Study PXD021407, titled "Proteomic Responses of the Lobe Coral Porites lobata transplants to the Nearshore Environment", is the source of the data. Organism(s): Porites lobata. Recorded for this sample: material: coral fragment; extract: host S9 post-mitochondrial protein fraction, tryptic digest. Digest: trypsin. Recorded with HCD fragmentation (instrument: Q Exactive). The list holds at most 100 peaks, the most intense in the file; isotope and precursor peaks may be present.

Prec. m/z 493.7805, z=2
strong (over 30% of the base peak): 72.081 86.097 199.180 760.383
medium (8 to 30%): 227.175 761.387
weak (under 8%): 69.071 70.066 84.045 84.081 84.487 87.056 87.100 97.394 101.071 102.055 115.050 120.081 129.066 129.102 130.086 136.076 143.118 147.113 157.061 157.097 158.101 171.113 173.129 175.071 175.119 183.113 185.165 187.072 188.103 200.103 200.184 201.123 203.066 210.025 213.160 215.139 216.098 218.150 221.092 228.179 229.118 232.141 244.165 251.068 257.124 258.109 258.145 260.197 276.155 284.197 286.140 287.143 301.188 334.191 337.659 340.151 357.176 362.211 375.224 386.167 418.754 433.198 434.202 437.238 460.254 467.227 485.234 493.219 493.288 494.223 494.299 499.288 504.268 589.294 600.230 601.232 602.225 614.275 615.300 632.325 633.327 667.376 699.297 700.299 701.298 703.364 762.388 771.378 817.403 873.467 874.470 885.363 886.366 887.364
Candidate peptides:
1. ILGAQEVEK (99%)
Modified residues: none; Formula: C43H75N11O15; Theoretical neutral mass: 985.5444 Da; Error: +2.1 ppm; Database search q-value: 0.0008; Source protein: Proteasome subunit beta (PLOB_00018657, A0ABN8NHB4); Position in protein: 203-211; Protein's organism: Porites lobata; Measured neutral mass: 985.546 Da; Order not fixed by the main ion series: none
Fragment ions: imm(V) 72.081, imm(E-H2O) 84.045, imm(K-NH3) 84.081, imm(L/I) 86.097, imm(L/I) isotope 87.100, imm(Q) 101.071, imm(E) 102.055, int(GA) 129.066, y1-H2O 129.102, y1-NH3 130.086, int(LG-CO) 143.118, y1 147.113, int(LG) 171.113, a2 199.180, int(AQ) 200.103, a2 isotope 200.184, int(EV-CO) 201.123, b2 227.175, b2 isotope 228.179, int(EV) 229.118, int(GAQ) 257.124, int(QE) 258.109, y2-H2O 258.145, y2 276.155, b3 284.197, int(QEV) 357.176, y3 375.224, int(GAQE) 386.167, y8++ 437.238, y4 504.268, y5-NH3 615.300, y5 632.325, y5 isotope 633.327, y6 703.364, y7 760.383, y7 isotope 761.387, y7 2nd isotope 762.388, y8 873.467, y8 isotope 874.470